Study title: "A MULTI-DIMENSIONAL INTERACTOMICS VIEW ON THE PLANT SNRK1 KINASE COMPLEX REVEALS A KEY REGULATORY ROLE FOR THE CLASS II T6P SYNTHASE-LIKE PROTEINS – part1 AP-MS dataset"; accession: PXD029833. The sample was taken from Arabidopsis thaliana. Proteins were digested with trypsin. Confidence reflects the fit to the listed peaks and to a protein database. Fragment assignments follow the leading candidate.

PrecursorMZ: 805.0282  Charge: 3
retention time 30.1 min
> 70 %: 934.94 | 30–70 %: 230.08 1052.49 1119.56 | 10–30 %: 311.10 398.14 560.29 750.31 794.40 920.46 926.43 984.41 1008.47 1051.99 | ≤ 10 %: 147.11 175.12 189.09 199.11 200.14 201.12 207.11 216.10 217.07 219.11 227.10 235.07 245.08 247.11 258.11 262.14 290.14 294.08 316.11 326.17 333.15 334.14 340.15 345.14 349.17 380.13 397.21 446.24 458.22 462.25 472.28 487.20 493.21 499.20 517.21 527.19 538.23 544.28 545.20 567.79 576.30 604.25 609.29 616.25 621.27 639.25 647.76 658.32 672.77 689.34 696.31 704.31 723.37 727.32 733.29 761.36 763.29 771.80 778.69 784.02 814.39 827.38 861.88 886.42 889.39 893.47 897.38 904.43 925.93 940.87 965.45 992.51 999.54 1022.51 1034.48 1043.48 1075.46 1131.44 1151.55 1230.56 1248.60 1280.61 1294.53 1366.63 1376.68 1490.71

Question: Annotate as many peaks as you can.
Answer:
  147.11 y1
  262.14 y2
  349.17 y3
  462.25 y4
  576.30 y5
  723.37 y6
  794.40 y7
  893.47 y8
  1022.51 y9
  1119.56 y10
  560.29 y10 2+
  1248.60 y11
  1376.68 y12
  1490.71 y13
  814.39 y14 2+
  886.42 y16 2+
  934.94 y17 2+
  1008.47 y18 2+
  1051.99 y19 2+
  311.10 b2
  398.14 b3
  545.20 b4
  1294.53 b11
  647.76 b11 2+
  925.93 y17-H2O 2+
  926.43 y17-NH3 2+
  1043.48 y19-NH3 2+
  247.11 b2-CH4SO
  334.14 b3-CH4SO
  380.13 b3-H2O
  527.19 b4-H2O
  639.25 b11-NH3 2+
  517.21 a4
  199.11 EP-CO internal
  201.12 IS internal
  219.11 AF internal
  227.10 EP internal
  235.07 M[Oxidation]S internal
  258.11 QE internal
  326.17 PEV internal
  333.15 AFN internal
  397.21 PEVA internal
  446.24 AFNI internal
  493.21 PGSHN internal
  544.28 PEVAF internal
  621.27 PGSHNQ internal
  658.32 PEVAFN internal
  1052.49 y19 2+ 13C

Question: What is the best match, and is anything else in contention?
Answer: YM[Oxidation]SFPGSHNQEPEVAFNISDK
Match probability: 0.99

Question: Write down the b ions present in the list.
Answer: b2, b3, b4 and b11.

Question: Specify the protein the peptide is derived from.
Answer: A_IG002N01.4 protein (A_IG002N01.4, O04604), residues 782 to 802; it is shared, with other genes numbering 6.